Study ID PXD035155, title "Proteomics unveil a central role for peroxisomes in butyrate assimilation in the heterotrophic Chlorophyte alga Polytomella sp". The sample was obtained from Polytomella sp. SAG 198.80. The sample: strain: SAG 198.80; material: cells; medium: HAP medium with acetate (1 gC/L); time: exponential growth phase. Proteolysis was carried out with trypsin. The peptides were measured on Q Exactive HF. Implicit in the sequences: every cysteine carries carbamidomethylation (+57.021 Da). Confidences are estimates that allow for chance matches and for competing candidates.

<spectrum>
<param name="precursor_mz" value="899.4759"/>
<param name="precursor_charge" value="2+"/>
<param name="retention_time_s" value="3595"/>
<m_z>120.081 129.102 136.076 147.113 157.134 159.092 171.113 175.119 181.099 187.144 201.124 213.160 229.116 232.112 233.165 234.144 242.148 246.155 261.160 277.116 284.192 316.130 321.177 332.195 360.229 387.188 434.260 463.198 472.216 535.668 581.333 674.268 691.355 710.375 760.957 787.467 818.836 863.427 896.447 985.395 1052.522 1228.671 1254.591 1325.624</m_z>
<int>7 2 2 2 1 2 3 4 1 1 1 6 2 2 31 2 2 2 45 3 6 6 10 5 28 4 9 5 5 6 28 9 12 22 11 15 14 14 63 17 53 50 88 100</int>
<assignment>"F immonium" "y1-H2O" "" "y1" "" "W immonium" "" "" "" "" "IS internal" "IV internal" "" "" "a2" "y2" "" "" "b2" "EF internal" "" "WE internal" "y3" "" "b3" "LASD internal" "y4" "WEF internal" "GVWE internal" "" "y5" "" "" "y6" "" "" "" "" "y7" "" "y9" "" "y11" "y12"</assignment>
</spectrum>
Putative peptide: FIVLASDGVWEFISSK
P(correct): 99%
Modifications: none; Formula: C86H128N18O24; Calculated monoisotopic mass: 1796.9349 Da; Precursor mass error: +1.3 ppm; Intensity explained: 74%; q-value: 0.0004; Observed mass: 1796.937 Da